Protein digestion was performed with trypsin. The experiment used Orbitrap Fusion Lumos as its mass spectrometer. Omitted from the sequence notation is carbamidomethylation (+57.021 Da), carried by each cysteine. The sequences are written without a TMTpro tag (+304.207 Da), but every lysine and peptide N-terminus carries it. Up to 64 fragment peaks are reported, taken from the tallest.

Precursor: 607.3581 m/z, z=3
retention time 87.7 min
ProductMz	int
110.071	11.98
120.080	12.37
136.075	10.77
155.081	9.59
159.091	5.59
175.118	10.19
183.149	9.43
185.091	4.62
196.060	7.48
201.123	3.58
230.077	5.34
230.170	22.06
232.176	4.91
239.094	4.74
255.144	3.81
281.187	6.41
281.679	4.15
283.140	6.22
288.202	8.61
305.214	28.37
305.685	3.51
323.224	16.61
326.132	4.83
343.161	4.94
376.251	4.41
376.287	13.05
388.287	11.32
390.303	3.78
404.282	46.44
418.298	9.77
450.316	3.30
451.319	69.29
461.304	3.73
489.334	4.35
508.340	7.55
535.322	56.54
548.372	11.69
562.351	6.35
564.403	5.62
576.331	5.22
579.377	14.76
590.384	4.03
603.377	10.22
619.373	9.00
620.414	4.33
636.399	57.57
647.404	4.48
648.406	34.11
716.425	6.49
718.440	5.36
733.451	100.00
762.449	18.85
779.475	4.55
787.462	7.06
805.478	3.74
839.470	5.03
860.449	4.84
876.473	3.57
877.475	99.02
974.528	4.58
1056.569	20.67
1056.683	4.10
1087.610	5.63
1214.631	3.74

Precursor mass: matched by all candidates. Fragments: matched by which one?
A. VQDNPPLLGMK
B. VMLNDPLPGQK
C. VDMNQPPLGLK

B = VMLNDPLPGQK. Matching the b and y ions to the spectrum gives 2 for A, 11 for B and 4 for C.

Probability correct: 0.99
Interpreted peaks:
155.081  internal PG
230.077  internal ND
281.679  y2-17(2+)
283.140  internal PGQ
305.214  whole tag
343.161  internal LND
376.287  a1
404.282  b1
451.319  y1
535.322  b2
562.351  y2-17
579.377  y2
619.373  y3-17
620.414  a3
636.399  y3
648.406  b3
716.425  y4-17
733.451  y4
762.449  b4
860.449  b5-17
877.475  b5
974.528  b6
1087.610  b7